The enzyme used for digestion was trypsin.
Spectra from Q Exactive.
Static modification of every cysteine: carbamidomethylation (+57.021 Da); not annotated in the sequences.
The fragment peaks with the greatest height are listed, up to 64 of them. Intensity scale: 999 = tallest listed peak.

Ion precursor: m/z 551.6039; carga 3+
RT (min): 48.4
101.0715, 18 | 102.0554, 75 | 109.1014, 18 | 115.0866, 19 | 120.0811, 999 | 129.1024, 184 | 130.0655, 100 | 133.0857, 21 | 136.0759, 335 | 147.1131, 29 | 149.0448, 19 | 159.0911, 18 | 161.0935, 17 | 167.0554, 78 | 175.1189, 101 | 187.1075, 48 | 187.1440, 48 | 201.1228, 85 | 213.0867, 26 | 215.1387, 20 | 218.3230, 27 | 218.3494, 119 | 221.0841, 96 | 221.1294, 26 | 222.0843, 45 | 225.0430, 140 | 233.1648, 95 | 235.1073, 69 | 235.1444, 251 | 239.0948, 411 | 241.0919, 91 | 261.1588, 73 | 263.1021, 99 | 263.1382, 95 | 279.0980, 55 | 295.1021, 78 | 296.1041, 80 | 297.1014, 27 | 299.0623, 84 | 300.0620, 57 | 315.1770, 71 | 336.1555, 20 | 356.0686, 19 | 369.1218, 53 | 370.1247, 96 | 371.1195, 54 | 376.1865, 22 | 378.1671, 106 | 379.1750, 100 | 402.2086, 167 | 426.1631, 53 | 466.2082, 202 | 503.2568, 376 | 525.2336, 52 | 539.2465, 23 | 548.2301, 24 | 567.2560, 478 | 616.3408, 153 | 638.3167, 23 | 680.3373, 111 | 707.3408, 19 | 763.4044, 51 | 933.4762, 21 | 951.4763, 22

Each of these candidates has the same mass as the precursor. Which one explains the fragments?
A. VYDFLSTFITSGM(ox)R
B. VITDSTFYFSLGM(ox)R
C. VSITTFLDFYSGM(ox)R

A, namely VYDFLSTFITSGM(ox)R.

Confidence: 0.99
Ions assigned: 120.0811 -> immonium F | 136.0759 -> immonium Y | 175.1189 -> y1 | 187.1440 -> int(IT-CO) | 201.1228 -> int(LS) | 215.1387 -> int(IT) | 233.1648 -> int(FL-CO) | 235.1073 -> int(DF-CO) | 235.1444 -> a2 | 261.1588 -> int(FL) | 263.1021 -> int(DF) | 263.1382 -> b2 | 279.0980 -> int(YD) | 315.1770 -> y3-CH4SO | 336.1555 -> int(STF) | 376.1865 -> int(DFL) | 378.1671 -> b3 | 379.1750 -> y3 | 402.2086 -> y4-CH4SO | 426.1631 -> int(YDF) | 466.2082 -> y4 | 503.2568 -> y5-CH4SO | 525.2336 -> b4 | 539.2465 -> int(YDFL) | 567.2560 -> y5 | 616.3408 -> y6-CH4SO | 638.3167 -> b5 | 680.3373 -> y6 | 707.3408 -> b6-H2O | 763.4044 -> y7-CH4SO